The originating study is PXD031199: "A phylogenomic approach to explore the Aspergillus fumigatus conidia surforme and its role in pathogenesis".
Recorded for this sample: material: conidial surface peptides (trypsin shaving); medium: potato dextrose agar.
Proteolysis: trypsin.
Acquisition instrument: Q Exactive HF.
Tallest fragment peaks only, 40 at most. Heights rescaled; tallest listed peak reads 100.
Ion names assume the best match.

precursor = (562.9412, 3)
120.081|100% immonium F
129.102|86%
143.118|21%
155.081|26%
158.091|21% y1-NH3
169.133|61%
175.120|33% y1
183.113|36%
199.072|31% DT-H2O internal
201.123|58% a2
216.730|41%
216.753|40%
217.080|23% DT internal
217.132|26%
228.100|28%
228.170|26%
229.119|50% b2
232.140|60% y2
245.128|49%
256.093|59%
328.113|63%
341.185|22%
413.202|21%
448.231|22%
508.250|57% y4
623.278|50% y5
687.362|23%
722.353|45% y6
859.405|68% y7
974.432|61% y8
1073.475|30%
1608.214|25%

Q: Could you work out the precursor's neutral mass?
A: 1685.802 Da, i.e. (m/z − 1.00728) × 3.

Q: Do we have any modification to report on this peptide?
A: The answer is no.

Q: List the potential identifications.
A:
* IDTGINVDHVDFEGR [99%]

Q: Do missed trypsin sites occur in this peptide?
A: The peptide contains none.